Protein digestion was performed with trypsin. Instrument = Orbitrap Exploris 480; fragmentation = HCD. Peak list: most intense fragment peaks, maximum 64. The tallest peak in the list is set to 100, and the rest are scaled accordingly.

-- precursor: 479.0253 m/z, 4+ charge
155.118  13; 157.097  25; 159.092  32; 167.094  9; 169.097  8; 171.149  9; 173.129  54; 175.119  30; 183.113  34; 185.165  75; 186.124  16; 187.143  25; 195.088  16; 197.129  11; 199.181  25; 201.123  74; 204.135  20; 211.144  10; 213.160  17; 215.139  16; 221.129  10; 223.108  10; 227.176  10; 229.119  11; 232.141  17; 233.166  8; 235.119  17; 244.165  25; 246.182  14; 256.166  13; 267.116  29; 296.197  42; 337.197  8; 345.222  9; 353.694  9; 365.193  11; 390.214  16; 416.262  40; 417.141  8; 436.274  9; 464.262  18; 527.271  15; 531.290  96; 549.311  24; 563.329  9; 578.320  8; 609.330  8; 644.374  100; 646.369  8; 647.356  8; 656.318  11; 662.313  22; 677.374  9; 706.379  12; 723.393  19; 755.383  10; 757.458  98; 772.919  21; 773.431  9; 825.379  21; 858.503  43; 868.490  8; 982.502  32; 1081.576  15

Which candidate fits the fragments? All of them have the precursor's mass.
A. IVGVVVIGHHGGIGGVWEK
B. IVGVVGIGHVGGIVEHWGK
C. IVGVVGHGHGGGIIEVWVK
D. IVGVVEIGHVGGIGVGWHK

Candidate B: IVGVVGIGHVGGIVEHWGK. Matched ions (b and y): 4 for A, 10 for B, 4 for C and 6 for D.

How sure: firm
Explained peaks: 204.135 -> y2 +GK; 390.214 -> y3 +W; 527.271 -> y4 +H; 656.318 -> y5 +E; 755.383 -> y6 +V; 982.502 -> y9 +GGI; 1081.576 -> y10 +V; 723.393 -> y14(2+); 772.919 -> y15(2+) +V; 213.160 -> b2 +IV; 186.124 -> y2-H2O; 185.165 -> a2; 159.092 -> imm(W)